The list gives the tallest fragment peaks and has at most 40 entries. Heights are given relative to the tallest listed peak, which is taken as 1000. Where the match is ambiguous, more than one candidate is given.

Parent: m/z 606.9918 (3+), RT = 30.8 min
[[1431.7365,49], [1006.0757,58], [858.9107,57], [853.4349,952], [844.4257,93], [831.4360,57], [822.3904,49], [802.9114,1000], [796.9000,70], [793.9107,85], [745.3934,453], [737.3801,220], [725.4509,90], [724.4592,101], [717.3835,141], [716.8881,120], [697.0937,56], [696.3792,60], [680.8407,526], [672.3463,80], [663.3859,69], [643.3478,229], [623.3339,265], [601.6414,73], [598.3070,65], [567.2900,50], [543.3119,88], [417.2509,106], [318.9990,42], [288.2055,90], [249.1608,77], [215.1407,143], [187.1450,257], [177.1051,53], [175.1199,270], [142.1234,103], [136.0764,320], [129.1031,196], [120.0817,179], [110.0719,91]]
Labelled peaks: 120.0817 [immonium F], 175.1199 [y1+], 187.1450 [a2+], 215.1407 [b2+], 543.3119 [y9++], 643.3478 [y11++], 716.8881 [y12++], 717.3835 [y12++ isotope], 745.3934 [y13++], 793.9107 [y14-H2O++], 802.9114 [y14++], 844.4257 [y15-H2O++], 853.4349 [y15++]
Peptide: ITDGFAEILGRENLDR
Match probability: 0.90
Precursor mass error: +14.5 ppm | Explained intensity: 57% | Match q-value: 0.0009 | Protein's organism: Acididesulfobacillus acetoxydans

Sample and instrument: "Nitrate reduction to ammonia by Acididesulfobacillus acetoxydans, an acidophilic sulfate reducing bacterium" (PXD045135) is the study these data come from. Taxonomy: Acididesulfobacillus acetoxydans. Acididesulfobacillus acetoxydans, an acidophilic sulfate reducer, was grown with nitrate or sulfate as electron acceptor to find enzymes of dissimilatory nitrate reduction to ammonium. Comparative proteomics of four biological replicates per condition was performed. Sample conditions: strain: DSM 29876; material: cells; medium: anoxic basal medium with glycerol and yeast extract; time: mid-exponential phase; treatment: sulfate as electron acceptor (20 mM sulfate). Proteins were subjected to digestion with trypsin. The measurements used Orbitrap Exploris 480 as the mass spectrometer and HCD for fragmentation.